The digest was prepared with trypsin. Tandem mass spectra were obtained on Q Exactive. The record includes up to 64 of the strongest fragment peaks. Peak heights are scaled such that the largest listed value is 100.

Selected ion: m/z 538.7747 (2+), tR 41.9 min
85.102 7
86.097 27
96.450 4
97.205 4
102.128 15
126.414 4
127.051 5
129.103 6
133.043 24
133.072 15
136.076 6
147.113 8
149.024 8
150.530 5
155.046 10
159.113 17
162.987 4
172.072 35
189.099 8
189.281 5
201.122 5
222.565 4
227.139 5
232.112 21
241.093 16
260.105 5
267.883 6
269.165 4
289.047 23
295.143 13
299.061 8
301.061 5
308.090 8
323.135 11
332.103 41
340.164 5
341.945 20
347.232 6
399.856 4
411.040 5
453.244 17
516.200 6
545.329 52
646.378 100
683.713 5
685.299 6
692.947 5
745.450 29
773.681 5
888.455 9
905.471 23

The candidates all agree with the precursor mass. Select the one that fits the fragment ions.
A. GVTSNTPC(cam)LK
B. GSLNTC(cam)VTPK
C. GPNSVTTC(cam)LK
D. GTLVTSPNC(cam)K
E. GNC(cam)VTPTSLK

E = GNC(cam)VTPTSLK.

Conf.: 99%
Matched peaks: {"L/I immonium": 86.097, "y1-H2O": 129.103, "C(cam) immonium": 133.043, "y1": 147.113, "b2-NH3": 155.046, "b2": 172.072, "internal VT": 201.122, "internal C(cam)V-CO": 232.112, "internal C(cam)V": 260.105, "b3": 332.103, "y3": 347.232, "y8²⁺": 453.244, "y5": 545.329, "y6": 646.378, "y7": 745.450, "y8-NH3": 888.455, "y8": 905.471}